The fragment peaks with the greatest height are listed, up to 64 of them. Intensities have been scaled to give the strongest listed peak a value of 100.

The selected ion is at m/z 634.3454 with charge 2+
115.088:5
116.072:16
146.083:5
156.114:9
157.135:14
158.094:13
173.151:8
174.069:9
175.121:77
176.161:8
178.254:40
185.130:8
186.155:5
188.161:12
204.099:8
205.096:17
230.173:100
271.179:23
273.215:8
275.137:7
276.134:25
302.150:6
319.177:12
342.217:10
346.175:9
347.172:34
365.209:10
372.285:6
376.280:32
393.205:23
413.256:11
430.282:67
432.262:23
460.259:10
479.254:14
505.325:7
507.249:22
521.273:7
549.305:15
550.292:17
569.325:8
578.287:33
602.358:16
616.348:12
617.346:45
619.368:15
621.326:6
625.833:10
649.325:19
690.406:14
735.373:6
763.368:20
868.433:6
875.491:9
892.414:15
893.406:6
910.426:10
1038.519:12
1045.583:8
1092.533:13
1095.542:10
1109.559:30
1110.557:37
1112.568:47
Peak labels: tag ion = 230.17; a1 = 365.21; y1 = 376.28; b1 = 393.21; a2 = 479.25; y2 = 505.33; b2 = 507.25; a3 = 550.29; b3 = 578.29; y3 = 619.37; a4 = 621.33; precursor-17^2 = 625.83; b4 = 649.33; y4 = 690.41; a5 = 735.37; b5 = 763.37; y6 = 875.49; b6 = 892.41
Putative peptide: [TMT6plex]-M[Dioxidation]NAANEK[TMT6plex] - 0.90
Modified residues: a TMT 6/10/11-plex tag on the N-terminus, dioxidation on M1 and a TMT 6/10/11-plex tag on K7; Chemical formula: C46[13C]8H92N12[15N]2O18S; Precursor error: +9.4 ppm; Bonds covered: 6 of 6; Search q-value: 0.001; Observed mass: 1266.676 Da

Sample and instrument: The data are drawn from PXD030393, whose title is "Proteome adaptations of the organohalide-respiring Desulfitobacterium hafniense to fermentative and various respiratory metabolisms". Organism(s): Desulfitobacterium hafniense DCB-2. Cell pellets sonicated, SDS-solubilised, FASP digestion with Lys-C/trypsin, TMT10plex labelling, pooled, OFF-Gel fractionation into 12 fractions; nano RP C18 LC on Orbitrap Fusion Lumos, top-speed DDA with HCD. Sample details: strain: DCB-2; material: cells; extract: OFF-Gel peptide fraction; fraction: 07. Proteins were subjected to digestion with trypsin. Recorded with HCD fragmentation (instrument: Orbitrap Fusion Lumos).